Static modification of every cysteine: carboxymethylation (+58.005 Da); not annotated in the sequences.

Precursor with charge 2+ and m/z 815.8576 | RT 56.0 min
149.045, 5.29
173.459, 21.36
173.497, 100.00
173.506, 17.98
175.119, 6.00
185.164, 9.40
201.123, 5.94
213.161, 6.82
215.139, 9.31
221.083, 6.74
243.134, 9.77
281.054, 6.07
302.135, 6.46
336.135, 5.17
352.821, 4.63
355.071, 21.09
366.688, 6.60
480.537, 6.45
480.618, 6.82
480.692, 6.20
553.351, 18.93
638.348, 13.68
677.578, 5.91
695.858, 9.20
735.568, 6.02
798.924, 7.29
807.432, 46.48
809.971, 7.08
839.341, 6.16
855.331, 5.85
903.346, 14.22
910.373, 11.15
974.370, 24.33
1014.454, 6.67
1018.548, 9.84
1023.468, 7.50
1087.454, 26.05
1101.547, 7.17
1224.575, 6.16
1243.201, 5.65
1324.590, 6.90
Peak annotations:
| m/z | ion |
|---|---|
| 175.119 | y1 |
| 215.139 | a2 |
| 243.134 | b2 |
| 336.135 | y2 |
| 839.341 | y6-CH4SO |
| 910.373 | y7-CH4SO |
| 974.370 | y7 |
| 1087.454 | y8 |
| 1324.590 | y11-CH4SO |
Peptide: LESDVLAQM(+15.99)EYCR, probability 99%
Calculated mass: 1629.7015 Da
Precursor mass error: -0.5 ppm
Bonds covered: 5 of 12
Observed mass: 1629.701 Da

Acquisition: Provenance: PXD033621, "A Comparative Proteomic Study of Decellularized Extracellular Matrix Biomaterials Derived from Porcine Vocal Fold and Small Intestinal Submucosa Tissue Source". The biological source of the sample is Sus scrofa. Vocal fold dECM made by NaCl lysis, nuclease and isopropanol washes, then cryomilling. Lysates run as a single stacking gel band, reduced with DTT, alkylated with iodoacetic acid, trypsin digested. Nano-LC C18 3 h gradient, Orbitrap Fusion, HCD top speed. Protease for the digest: trypsin. Note that the instrument was Orbitrap Fusion.